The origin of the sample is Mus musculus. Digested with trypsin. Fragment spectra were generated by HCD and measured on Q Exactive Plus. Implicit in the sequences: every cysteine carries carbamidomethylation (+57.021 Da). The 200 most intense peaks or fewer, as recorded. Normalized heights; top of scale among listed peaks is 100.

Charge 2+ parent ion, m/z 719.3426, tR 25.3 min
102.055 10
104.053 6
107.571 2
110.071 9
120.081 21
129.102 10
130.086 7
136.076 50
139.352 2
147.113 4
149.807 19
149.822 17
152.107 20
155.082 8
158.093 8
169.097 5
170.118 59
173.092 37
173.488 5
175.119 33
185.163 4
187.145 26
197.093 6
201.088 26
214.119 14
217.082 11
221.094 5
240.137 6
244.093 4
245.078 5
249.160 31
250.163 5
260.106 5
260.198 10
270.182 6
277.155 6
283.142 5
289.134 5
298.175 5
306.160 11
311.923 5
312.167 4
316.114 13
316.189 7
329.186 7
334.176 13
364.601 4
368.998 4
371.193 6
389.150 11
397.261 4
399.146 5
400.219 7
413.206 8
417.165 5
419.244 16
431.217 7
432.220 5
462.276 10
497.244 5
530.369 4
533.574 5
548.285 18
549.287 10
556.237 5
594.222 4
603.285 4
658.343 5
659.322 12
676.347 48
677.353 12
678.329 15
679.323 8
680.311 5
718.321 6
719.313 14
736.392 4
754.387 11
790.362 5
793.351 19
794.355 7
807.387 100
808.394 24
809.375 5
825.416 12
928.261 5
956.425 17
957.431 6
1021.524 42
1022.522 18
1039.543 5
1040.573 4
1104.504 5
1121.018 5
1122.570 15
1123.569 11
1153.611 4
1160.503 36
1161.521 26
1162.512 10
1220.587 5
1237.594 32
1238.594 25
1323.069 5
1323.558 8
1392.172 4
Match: AEDTK[+86.0368]MQEIMR 0.90
Mods: hydroxyisobutyrylation on K5
Chemical formula: C58H100N16O22S2
Explained intensity: 44%
Cleavages seen: 9 of 10
From protein: Inositol 1,4,5-trisphosphate-gated calcium channel ITPR1 (Itpr1, P11881)
Position in protein: 1225-1235
Measured neutral mass: 1436.671 Da
Order not shown by the fragments: A1-E2
What each peak is:
807.387 y6
676.347 y5
1021.524 y7
173.092 a2
175.119 y1
1237.594 y9
201.088 b2
1238.594 y9 13C
808.394 y6 13C
1022.522 y7 13C
548.285 y4
419.244 y3
1122.570 y8
316.114 b3
677.353 y5 13C
659.322 y5-NH3
306.160 y2
1123.569 y8 13C
389.150 internal-MQE
102.055 imm E
549.287 y4 13C
413.206 internal-DTK[+86.0368]-H2O
158.093 y1-NH3
431.217 internal-DTK[+86.0368]
104.053 imm M
371.193 internal-QEI
790.362 y6-NH3
417.165 b4
289.134 y2-NH3
658.343 y5-H2O
603.285 internal-K[+86.0368]MQE